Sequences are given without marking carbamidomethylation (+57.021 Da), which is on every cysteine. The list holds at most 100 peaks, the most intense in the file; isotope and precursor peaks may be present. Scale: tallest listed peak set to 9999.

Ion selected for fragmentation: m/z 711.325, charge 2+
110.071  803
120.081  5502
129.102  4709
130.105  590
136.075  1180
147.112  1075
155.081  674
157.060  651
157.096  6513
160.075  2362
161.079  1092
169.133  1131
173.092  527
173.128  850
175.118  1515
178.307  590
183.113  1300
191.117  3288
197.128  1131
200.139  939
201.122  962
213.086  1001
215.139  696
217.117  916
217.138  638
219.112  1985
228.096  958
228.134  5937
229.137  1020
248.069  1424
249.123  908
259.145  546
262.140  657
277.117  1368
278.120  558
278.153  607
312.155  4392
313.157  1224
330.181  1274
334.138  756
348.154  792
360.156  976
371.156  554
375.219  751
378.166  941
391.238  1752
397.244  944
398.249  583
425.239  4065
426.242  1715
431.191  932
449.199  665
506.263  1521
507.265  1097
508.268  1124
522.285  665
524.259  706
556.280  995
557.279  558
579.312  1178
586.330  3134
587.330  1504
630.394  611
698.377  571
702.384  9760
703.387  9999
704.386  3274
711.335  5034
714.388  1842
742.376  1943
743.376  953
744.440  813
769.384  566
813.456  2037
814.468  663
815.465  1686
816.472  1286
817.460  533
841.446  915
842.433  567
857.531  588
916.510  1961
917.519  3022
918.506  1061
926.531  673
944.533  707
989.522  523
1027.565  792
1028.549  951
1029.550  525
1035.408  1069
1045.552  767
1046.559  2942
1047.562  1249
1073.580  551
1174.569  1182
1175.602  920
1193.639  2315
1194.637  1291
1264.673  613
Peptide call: SCADFVYGFLDK (90%)
Mods: only the fixed ones
Monoisotopic mass: 1420.6333 Da
Matched intensity: 14%
Bond coverage: 8 of 11
Stretches of unproven order: S1-C2, A3-F5
Fragment ions:
| m/z | ion |
|---|---|
| 120.081 | imm F |
| 129.102 | y1-H2O |
| 130.105 | y1-H2O 13C |
| 136.075 | imm Y |
| 147.112 | y1 |
| 248.069 | b2 |
| 262.140 | y2 |
| 375.219 | y3 |
| 522.285 | y4 |
| 579.312 | y5 |
| 742.376 | y6 |
| 743.376 | y6 13C |
| 841.446 | y7 |
| 1174.569 | y10 |

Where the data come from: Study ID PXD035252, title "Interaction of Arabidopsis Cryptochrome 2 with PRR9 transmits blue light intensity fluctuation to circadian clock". Sample from Arabidopsis thaliana. The sample: genotype: PRR9:PRR9-GFP transgenic; material: seedlings; treatment: blue light 40 µmol m-2 s-1; time: 5 h blue light from ZT0 (ZT5); medium: MS medium with 3% sucrose; extract: GFP-Trap immunoprecipitation of PRR9-GFP, on-bead trypsin digest. Proteolytic enzyme: trypsin. Spectra were acquired by HCD fragmentation; the instrument was Orbitrap Fusion Lumos.